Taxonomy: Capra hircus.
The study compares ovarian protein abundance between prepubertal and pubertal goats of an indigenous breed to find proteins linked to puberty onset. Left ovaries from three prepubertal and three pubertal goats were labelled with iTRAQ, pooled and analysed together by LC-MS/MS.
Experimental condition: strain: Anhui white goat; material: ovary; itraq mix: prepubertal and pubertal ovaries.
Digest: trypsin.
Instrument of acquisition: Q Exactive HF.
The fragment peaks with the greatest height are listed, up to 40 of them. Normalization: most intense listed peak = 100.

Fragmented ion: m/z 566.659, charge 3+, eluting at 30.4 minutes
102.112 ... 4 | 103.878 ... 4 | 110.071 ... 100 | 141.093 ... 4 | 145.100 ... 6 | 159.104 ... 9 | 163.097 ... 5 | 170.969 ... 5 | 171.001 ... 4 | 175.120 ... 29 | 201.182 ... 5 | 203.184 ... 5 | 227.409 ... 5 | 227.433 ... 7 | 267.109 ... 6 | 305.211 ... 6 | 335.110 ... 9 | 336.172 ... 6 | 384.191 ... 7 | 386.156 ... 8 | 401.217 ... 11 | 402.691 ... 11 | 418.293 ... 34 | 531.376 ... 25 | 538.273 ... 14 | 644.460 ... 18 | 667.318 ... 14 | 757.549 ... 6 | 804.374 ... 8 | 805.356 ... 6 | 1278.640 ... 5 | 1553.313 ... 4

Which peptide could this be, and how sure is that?
[iTRAQ8plex]-LILLHHEHPER
Reliability: 99%

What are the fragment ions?
y1+ 175.120, y3+ 401.217, y4+ 538.273, y5+ 667.318, y6+ 804.374, y6++ 402.691, b1+ 418.293, b2+ 531.376, b3+ 644.460, b4+ 757.549, y3-NH3+ 384.191, internal HE 267.109, imm(H) 110.071, cleaved tag 305.211